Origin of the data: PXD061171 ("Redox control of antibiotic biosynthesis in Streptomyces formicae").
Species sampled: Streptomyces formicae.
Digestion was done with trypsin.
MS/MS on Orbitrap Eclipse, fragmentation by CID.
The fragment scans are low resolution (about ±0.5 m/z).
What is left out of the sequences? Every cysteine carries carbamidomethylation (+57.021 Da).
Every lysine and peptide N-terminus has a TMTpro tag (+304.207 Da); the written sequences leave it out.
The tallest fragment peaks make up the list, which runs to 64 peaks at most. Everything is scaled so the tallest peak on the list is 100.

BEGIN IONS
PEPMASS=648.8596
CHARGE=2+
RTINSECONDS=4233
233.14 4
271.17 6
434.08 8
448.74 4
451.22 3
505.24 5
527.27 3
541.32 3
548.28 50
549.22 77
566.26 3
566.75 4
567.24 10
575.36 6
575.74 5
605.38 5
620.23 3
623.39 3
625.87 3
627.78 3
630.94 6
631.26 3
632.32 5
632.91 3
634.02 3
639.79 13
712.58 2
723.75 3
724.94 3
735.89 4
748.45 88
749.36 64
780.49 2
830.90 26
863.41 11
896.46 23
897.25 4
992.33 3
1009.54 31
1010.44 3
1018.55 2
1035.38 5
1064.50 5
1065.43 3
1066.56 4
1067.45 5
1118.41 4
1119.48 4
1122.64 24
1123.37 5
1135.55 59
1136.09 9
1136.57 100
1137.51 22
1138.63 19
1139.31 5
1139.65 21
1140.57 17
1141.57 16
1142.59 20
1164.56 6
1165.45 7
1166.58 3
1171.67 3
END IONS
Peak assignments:
ion	m/z
y4	548.28
y6	748.45
y7	863.41
b2	549.22
b3	620.23
b5	896.46
b6	1009.54
b7	1122.64
y2-NH3	271.17
parent-H2O^2	639.79
b6+i	1010.44
Putative peptide: EDAEFLLR - very strong
Modifications: only the fixed ones | Chemical formula: C52[13C]7H94N12[15N]2O18 | Mass error: +0.0 ppm | Matched intensity: 38% | Cleavages seen: 7 of 7 | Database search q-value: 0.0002 | From protein: Urease accessory protein UreG (ureG, A0ABY3WSW3) | Species: Streptomyces formicae | Residues whose order the peaks leave open: none